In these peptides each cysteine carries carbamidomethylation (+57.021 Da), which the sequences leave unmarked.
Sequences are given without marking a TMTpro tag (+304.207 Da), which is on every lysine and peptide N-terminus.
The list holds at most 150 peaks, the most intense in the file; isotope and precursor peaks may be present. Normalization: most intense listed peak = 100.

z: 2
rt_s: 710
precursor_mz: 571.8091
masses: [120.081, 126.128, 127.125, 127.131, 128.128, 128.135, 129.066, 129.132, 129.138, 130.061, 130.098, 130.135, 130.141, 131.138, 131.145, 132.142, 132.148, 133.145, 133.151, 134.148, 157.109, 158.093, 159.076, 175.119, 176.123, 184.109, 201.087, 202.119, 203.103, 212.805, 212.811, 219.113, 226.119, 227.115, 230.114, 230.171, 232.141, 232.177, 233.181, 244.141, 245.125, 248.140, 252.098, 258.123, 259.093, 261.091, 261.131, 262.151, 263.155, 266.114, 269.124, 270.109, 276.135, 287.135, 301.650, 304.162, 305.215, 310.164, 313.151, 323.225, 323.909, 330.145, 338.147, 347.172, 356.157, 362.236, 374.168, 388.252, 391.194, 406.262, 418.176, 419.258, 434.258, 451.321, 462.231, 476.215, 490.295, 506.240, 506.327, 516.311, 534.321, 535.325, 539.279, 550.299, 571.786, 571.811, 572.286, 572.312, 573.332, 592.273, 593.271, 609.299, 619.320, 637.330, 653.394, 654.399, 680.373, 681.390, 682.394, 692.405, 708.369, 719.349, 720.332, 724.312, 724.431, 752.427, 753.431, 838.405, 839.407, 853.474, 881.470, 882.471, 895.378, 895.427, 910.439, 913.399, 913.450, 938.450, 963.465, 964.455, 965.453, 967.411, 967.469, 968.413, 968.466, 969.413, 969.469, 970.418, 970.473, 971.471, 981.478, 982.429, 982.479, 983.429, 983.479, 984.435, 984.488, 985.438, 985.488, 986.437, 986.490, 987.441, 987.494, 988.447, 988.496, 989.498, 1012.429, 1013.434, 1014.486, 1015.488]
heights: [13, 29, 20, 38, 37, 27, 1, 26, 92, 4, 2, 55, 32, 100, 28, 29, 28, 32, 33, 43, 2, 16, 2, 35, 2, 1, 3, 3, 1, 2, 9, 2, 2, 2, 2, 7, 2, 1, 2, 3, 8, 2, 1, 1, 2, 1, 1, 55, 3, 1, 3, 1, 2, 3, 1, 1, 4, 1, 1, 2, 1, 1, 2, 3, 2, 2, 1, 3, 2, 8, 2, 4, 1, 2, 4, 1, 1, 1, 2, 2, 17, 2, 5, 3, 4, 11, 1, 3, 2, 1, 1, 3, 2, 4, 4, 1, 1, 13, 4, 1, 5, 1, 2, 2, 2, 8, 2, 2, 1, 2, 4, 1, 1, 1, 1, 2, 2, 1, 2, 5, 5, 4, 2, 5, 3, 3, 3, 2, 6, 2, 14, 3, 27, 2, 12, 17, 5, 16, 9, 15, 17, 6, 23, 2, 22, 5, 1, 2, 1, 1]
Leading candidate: TQFAESR (confidence 99%)
Formula: C43[13C]7H80N12[15N]2O16
Monoisotopic mass: 1141.6052 Da
Share of listed intensity explained: 71%
Bonds covered: 6 of 6
Ions assigned:
- reporter, 131.14
- reporter, 129.14
- reporter, 130.14
- y2, 262.15
- reporter, 134.15
- reporter, 127.13
- reporter, 128.13
- y1, 175.12
- reporter, 133.15
- reporter, 130.14
- reporter, 133.15
- reporter, 132.14
- reporter, 126.13
- reporter, 131.15
- reporter, 132.15
- reporter, 128.14
- reporter, 129.13
- reporter, 127.13
- b2, 534.32
- y1-NH3, 158.09
- imm. F, 120.08
- b3, 681.39
- precursor++, 571.81
- y2-NH3, 245.13
- b1, 406.26
- b4, 752.43
- a3, 653.39
- b5, 881.47
- cleaved tag, 305.22
- b3 iso1, 682.39
- y4, 462.23
- y5, 609.30
- precursor++ iso1, 572.31
- y2 iso1, 263.16
- y2-H2O, 244.14
- internal AE, 201.09
- internal QFA, 347.17
- b2-H2O, 516.31
- y1-H2O, 157.11
- y3, 391.19
- a5, 853.47
- internal FA, 219.11
- a2, 506.33
- a4, 724.43
- b4 iso1, 753.43
- b2 iso1, 535.33
- y1 iso1, 176.12
- internal QF, 276.14
- internal QF-CO, 248.14
- y6-NH3, 720.33
- internal QFAE, 476.22
- y6-H2O, 719.35
- y3-NH3, 374.17
- b5 iso1, 882.47
- a3 iso1, 654.40
- y5-NH3, 592.27

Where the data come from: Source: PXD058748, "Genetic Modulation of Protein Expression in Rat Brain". Taxon: Rattus norvegicus. Sample conditions: material: whole brain. Peptides were produced with trypsin as the protease. Fragmentation: HCD; instrument: Orbitrap Fusion.